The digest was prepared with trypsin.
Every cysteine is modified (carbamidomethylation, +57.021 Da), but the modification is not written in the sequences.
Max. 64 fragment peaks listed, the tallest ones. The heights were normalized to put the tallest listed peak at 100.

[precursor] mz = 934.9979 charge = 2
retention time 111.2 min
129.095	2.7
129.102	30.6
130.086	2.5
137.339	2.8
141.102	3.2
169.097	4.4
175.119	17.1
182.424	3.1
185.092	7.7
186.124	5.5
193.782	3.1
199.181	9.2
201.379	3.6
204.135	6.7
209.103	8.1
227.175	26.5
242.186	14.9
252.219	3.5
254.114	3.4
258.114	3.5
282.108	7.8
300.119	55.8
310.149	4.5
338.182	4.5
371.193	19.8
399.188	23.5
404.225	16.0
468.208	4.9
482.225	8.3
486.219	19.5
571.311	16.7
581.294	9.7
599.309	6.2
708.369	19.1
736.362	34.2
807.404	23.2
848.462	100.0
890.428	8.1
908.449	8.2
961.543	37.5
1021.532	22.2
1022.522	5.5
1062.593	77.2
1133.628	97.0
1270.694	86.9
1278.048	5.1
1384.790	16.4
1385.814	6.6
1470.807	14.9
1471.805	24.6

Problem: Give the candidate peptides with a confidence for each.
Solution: PSDVSLHATLPSFITQR [0.99]

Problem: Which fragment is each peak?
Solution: [(848.462, "y7"), (1133.628, "y10"), (1270.694, "y11"), (1062.593, "y9"), (300.119, "b3"), (961.543, "y8"), (736.362, "b7"), (1471.805, "y13 M+1"), (399.188, "b4"), (807.404, "b8"), (1021.532, "b10"), (371.193, "a4"), (486.219, "b5"), (708.369, "a7"), (175.119, "y1"), (571.311, "a6"), (404.225, "y3"), (1470.807, "y13"), (581.294, "b6-H2O"), (908.449, "b9"), (209.103, "internal-HA"), (282.108, "b3-H2O"), (185.092, "b2"), (599.309, "b6"), (468.208, "b5-H2O"), (338.182, "internal-SLH"), (310.149, "internal-HAT")]

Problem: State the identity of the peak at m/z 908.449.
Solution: m/z 908.449 corresponds to b9, i.e. the first 9 residues (PSDVSLHAT), charge 1+.